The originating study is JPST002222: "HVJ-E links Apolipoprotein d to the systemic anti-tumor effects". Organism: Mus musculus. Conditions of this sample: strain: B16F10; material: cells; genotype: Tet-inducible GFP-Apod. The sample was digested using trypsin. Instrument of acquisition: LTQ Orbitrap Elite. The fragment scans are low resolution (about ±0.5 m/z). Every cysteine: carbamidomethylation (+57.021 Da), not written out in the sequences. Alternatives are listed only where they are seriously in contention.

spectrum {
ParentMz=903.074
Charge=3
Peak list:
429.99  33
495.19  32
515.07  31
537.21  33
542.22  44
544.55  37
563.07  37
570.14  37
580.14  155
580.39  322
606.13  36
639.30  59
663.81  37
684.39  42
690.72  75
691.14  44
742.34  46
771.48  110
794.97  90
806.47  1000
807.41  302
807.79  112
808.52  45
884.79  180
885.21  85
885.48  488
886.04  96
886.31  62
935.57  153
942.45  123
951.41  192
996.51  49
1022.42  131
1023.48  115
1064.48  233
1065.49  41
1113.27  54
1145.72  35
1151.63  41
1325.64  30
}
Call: SAEPTREPGAEAESGSESEPEPGPGPR (90%)
Modifications: none; Chemical formula: C110H171N33O47; Calculated mass: 2706.2005 Da; Matched intensity: 60%; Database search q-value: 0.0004; Taxon: Mus musculus; Measured neutral mass: 2706.200 Da
Annotated peaks:
y6: 580.39
y13-H2O^2: 639.30
b7: 771.48
y8: 806.47
y8 13C: 807.41
y24^3: 807.79
y9: 935.57
b19-H2O^2: 942.45
b19^2: 951.41
b10: 996.51
y10: 1022.42
b21^2: 1064.48
b22^2: 1113.27
y11: 1151.63
b13: 1325.64